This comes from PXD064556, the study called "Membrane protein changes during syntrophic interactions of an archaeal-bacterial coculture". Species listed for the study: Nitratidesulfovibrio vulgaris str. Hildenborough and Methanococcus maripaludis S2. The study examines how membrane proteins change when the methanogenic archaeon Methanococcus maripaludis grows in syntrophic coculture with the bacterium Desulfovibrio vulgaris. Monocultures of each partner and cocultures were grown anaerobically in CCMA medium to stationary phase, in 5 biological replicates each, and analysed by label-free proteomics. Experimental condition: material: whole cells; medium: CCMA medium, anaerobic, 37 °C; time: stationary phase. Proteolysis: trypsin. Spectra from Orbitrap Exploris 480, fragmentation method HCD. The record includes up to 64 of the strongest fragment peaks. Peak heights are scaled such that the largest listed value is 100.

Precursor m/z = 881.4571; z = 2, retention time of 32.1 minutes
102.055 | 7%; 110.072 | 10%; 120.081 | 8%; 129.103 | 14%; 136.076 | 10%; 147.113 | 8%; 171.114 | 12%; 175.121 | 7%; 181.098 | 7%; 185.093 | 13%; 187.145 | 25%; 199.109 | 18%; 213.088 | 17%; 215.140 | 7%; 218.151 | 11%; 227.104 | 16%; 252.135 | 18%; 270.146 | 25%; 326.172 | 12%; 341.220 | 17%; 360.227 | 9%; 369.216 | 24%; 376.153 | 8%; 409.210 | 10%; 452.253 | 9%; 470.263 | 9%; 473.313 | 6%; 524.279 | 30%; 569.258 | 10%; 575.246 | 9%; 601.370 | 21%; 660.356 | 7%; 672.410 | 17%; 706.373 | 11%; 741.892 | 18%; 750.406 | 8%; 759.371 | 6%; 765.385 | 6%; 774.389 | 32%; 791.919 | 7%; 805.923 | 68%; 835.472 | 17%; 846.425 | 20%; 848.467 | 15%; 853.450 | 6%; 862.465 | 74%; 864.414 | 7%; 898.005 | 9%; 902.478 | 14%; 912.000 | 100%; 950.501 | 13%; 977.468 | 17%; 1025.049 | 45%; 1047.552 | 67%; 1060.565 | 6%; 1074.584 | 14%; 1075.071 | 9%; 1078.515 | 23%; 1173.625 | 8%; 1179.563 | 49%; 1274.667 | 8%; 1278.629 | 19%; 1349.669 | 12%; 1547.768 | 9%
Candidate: TIPTAVTTMADDVEVAK (0.99)
PTMs: none | Molecular formula: C75H128N18O28S | Calculated mass: 1760.8866 Da | Matched intensity: 30%
Assignments: 102.06 [immonium E], 129.10 [y1-H2O], 147.11 [y1], 187.15 [a2], 215.14 [b2], 218.15 [y2], 252.14 [int PTA-H2O], 270.15 [int PTA], 369.22 [int PTAV], 470.26 [int PTAVT], 660.36 [y6], 765.39 [y15-H2O++], 774.39 [y15++], 846.43 [y8], 977.47 [y9], 1078.52 [y10], 1179.56 [y11], 1278.63 [y12], 1349.67 [y13], 1547.77 [y15]